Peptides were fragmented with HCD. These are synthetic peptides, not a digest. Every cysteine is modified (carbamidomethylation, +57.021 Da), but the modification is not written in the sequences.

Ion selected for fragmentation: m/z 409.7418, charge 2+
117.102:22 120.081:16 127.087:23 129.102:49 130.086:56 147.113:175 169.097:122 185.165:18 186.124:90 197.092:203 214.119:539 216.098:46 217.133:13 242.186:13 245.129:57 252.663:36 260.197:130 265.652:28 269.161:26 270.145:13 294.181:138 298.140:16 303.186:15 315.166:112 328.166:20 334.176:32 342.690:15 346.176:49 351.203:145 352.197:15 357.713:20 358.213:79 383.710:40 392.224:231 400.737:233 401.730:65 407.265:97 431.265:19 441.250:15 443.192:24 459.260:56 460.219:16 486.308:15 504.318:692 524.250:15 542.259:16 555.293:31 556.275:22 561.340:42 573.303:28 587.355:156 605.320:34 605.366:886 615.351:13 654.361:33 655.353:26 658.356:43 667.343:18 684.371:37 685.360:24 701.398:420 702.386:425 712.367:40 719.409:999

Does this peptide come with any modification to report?
No, nothing to report.

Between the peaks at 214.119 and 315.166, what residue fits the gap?
The residue matching the gap of 101.047 is threonine (T), residue mass 101.048.

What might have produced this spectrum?
VNTPFLK (0.99)

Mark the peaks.
y1 = 147.113 | y2 = 260.197 | y3 = 407.265 | y4 = 504.318 | y4²⁺ = 252.663 | y5 = 605.366 | y5²⁺ = 303.186 | y6 = 719.409 | b2 = 214.119 | b3 = 315.166 | y1-H2O = 129.102 | y1-NH3 = 130.086 | y2-H2O = 242.186 | y4-H2O = 486.308 | y5-H2O = 587.355 | y5-H2O²⁺ = 294.181 | y6-H2O = 701.398 | y6-NH3 = 702.386 | y6-H2O²⁺ = 351.203 | b2-NH3 = 197.092 | b3-NH3 = 298.140 | b5-NH3 = 542.259 | b6-H2O = 654.361 | a2 = 186.124 | precursor-H2O²⁺ = 400.737 | int. NT = 216.098 | int. PF-CO = 217.133 | int. PF = 245.129 | int. TPF-H2O = 328.166 | int. TPF = 346.176 | int. PFL = 358.213 | int. TPFL = 459.260 | int. NTPF = 460.219 | F immonium = 120.081